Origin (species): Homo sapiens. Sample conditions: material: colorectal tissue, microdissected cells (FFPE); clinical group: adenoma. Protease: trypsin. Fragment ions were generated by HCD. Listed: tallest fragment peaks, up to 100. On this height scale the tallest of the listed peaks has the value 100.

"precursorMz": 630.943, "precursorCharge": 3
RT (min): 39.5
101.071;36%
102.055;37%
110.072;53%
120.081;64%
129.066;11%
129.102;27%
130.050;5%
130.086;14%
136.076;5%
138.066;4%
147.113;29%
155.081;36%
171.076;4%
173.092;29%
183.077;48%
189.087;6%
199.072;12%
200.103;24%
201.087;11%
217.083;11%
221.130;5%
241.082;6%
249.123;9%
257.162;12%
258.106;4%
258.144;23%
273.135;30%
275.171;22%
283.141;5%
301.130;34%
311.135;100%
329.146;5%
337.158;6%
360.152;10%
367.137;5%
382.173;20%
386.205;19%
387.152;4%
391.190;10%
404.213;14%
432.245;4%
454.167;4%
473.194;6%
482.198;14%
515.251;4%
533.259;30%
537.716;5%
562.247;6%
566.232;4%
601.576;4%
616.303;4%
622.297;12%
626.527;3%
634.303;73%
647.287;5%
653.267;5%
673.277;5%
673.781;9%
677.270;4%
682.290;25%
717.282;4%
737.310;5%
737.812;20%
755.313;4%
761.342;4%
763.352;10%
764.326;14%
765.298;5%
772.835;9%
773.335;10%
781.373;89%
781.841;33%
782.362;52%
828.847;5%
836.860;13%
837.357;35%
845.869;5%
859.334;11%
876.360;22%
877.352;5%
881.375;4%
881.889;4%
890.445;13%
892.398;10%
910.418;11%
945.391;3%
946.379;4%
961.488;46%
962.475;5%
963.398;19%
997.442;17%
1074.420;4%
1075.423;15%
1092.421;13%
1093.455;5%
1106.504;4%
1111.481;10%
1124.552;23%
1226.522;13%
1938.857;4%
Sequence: EAQAQHN(deam)NSEFTEEQK (confidence 70%) / EAQAQHNN(deam)SEFTEEQK (confidence 25%)
Species: Homo sapiens
Measured neutral mass: 1889.807 Da
Peak assignments (best match): 147.113 y1 | 275.171 y2 | 404.213 y3 | 533.259 y4 | 634.303 y5 | 781.373 y6 | 391.190 y6²⁺ | 910.418 y7 | 997.442 y8 | 1111.481 y9 | 1226.522 y10 | 682.290 y11²⁺ | 781.841 y13²⁺ | 845.869 y14²⁺ | 201.087 b2 | 329.146 b3 | 129.102 y1-H2O | 130.086 y1-NH3 | 257.162 y2-H2O | 258.144 y2-NH3 | 386.205 y3-H2O | 515.251 y4-H2O | 763.352 y6-H2O | 892.398 y7-H2O | 673.277 y11-H2O²⁺ | 673.781 y11-NH3²⁺ | 737.310 y12-H2O²⁺ | 737.812 y12-NH3²⁺ | 772.835 y13-H2O²⁺ | 773.335 y13-NH3²⁺ | 836.860 y14-H2O²⁺ | 837.357 y14-NH3²⁺ | 183.077 b2-H2O | 311.135 b3-H2O | 382.173 b4-H2O | 647.287 b6-H2O | 876.360 b8-H2O | 877.352 b8-NH3 | 963.398 b9-H2O | 482.198 b9-H2O²⁺ | 1092.421 b10-H2O | 102.055 a1 | 173.092 a2 | 189.087 int SE-CO | 199.072 int SE-H2O | 200.103 int AQ | 217.083 int SE | 221.130 int FT-CO | 249.123 int FT | 258.106 int EQ | 367.137 int HN(deam)N | 387.152 int EEQ | 454.167 int HN(deam)NS | 101.071 immonium Q | 110.072 immonium H | 120.081 immonium F